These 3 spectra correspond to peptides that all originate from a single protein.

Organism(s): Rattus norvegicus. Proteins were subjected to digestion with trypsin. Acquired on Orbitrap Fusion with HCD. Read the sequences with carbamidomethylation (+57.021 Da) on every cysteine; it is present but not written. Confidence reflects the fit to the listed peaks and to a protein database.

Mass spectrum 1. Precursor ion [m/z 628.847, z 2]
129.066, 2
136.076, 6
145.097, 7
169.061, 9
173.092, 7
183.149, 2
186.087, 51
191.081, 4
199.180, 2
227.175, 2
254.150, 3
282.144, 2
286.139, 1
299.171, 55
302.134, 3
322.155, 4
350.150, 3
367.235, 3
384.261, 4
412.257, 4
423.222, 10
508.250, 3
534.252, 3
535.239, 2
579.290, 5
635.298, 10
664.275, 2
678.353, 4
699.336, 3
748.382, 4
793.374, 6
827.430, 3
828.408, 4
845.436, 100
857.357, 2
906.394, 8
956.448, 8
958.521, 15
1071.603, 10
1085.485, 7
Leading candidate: GQLLPITGNSEK (near certain, 99%)
Explained peaks: b2-NH3 at 169.061 | b2 at 186.087 | internal LL-CO at 199.180 | internal LL at 227.175 | b3-NH3 at 282.144 | b3 at 299.171 | a4 at 384.261 | b4 at 412.257 | y8++ at 423.222 | y5 at 534.252 | y6 at 635.298 | y7 at 748.382 | y8-H2O at 827.430 | y8-NH3 at 828.408 | y8 at 845.436 | y9 at 958.521 | y10 at 1071.603
Looks chimeric with: TAEYDVAFGER (2+), giving b2 at 173.092 | b3 at 302.134 | y4 at 508.250 | y5 at 579.290 | y6 at 678.353 | y8 at 956.448 | y9 at 1085.485

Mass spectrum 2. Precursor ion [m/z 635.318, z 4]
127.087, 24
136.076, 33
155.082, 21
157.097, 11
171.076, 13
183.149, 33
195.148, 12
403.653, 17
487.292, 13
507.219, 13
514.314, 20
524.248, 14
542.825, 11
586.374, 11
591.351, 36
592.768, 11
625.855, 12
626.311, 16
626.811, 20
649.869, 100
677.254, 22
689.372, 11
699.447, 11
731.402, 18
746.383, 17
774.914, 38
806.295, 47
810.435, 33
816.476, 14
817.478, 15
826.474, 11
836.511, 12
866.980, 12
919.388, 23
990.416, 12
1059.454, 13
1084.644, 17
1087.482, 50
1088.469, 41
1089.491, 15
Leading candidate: RDEM(ox)EELASYPLDHHLIQLGR (near certain, 99%)
Explained peaks: imm. Y at 136.076 | b6++ at 403.653 | y8++ at 487.292 | y5 at 586.374 | y11++ at 649.869 | b5 at 677.254 | y6 at 699.447 | y12++ at 731.402 | y13++ at 774.914 | b6 at 806.295 | y14++ at 810.435 | y7 at 836.511 | y15++ at 866.980 | b7 at 919.388 | b8 at 990.416 | b9-H2O at 1059.454

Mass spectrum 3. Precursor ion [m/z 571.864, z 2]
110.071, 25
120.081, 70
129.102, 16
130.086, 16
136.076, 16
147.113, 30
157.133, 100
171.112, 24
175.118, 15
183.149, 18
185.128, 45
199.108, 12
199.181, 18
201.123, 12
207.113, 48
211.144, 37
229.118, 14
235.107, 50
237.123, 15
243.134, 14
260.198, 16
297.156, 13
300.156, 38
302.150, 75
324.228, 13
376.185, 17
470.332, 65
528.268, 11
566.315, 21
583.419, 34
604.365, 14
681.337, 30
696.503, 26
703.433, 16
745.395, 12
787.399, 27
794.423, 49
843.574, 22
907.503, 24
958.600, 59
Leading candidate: ALDFILPIIK (near certain, 99%)
Explained peaks: imm. F at 120.081 | y1-H2O at 129.102 | y1-NH3 at 130.086 | y1 at 147.113 | a2 at 157.133 | internal LP-CO at 183.149 | b2 at 185.128 | internal LD-CO at 201.123 | internal LP at 211.144 | internal LD at 229.118 | y2 at 260.198 | b3 at 300.156 | internal ILP at 324.228 | internal LDF at 376.185 | y4 at 470.332 | y5 at 583.419 | y6 at 696.503 | y7 at 843.574 | y8 at 958.600

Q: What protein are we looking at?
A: Collagen alpha-5(VI) chain (Col6a5, A0A0G2JTX7).